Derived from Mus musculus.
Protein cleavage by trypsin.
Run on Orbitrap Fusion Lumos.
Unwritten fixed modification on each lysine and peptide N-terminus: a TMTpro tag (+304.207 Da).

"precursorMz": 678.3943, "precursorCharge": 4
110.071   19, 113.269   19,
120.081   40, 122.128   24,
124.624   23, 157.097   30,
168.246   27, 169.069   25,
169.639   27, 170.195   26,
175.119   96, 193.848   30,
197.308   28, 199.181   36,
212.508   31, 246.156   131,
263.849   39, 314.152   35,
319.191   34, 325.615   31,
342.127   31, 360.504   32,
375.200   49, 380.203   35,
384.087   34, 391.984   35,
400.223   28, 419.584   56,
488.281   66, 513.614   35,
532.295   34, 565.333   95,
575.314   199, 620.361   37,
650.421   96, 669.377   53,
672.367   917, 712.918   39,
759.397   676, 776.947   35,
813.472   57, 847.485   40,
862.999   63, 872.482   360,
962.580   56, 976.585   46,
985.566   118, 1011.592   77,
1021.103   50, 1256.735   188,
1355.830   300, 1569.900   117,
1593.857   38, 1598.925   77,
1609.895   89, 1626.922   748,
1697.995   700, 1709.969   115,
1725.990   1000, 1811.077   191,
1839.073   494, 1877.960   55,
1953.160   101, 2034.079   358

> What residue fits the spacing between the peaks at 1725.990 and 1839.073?
They sit 113.083 apart, and that matches leucine or isoleucine (L/I) (residue mass 113.084).

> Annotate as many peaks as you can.
1725.990 is b13, 672.367 is y6, 1626.922 is b12, 1697.995 is a13, 759.397 is y7, 1839.073 is b14, 872.482 is y8, 575.314 is y5, 1811.077 is a14, 1256.735 is b8, 246.156 is y2, 985.566 is y9, 1569.900 is b11, 175.119 is y1, 1609.895 is b12-NH3, 1598.925 is a12, 1011.592 is b16-NH3^2, 488.281 is y4, 419.584 is b8^3, 375.200 is y3, 976.585 is b15^2, 620.361 is b8-NH3^2, 776.947 is b11-NH3^2, 380.203 is y7^2, 157.097 is GV internal

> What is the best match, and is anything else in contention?
RLVSRPQDALEGVILSPSLEAR
Estimated confidence: 99%
Alternative assignments: none